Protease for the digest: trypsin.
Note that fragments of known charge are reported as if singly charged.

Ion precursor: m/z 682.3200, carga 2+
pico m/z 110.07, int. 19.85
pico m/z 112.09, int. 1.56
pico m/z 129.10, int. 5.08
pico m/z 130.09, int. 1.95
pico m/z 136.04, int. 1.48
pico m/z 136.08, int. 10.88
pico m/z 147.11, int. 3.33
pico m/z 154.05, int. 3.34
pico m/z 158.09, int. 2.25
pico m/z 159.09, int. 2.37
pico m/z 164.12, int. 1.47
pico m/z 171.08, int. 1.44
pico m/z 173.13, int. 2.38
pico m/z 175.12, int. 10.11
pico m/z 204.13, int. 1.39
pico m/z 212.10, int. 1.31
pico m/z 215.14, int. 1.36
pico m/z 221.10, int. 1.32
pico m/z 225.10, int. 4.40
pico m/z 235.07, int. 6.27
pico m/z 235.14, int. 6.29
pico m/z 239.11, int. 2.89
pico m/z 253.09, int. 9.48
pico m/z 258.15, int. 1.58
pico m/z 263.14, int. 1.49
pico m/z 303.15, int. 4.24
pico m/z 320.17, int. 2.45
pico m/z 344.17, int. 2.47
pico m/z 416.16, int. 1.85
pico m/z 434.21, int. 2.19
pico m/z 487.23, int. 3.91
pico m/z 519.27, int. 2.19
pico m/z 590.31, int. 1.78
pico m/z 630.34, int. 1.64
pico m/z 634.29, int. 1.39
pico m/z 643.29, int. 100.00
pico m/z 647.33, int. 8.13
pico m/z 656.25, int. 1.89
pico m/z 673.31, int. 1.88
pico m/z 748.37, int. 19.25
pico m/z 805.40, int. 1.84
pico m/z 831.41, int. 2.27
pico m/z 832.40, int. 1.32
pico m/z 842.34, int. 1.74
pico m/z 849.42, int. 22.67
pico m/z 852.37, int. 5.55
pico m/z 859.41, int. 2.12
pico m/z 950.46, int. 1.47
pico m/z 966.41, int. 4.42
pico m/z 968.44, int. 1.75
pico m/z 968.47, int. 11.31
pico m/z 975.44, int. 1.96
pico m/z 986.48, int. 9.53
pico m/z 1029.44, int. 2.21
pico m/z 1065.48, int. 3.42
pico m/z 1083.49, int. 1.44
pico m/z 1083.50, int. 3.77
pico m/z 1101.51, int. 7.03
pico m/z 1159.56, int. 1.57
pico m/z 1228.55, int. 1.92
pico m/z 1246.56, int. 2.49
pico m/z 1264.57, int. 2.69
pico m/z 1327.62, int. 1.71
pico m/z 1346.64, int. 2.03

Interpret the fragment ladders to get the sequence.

The precursor appears at m/z 682.3200 with charge 2+; its neutral mass is 1362.625 Da.

y-ion ladder, read starting at the C-terminus, from H2O plus a proton (19.018):
y1 175.12: +156.10 = R
y(n) 519.27: +344.15 = a gap, left open
y(n) 590.31: +71.04 = A
y(n) 647.33: +57.02 = G
y(n) 748.37: +101.04 = T
y(n) 849.42: +101.05 = T
y(n) 986.48: +137.06 = H
y(n) 1101.51: +115.03 = D
y(n) 1264.57: +163.06 = Y
Last y -> MH+ (whole peptide): 99.06 = V

Sequence with mass gaps: VYDHTTGA<gap 344.15>R.

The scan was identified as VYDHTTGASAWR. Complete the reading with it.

344.15 Da is SAW, whose residues add up to 344.148.
Whole peptide: calculated 1362.632 Da, measured 1362.625.

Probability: 0.99
Peak labels:
immonium H: 110.07
immonium R-NH3: 112.09
immonium Y: 136.08
y1-NH3: 158.09
immonium W: 159.09
y1: 175.12
int. HT-H2O: 221.10
int. DH-CO: 225.10
a2: 235.14
int. HT: 239.11
int. DH: 253.09
b2: 263.14
y2-NH3: 344.17
int. YDH: 416.16
y4: 519.27
y5: 590.31
y6: 647.33
prec-H2O++: 673.31
y7: 748.37
y8-H2O: 831.41
y8-NH3: 832.40
y8: 849.42
y9-H2O: 968.47
y9: 986.48
y10-H2O: 1083.50
y10: 1101.51
y11-H2O: 1246.56
y11: 1264.57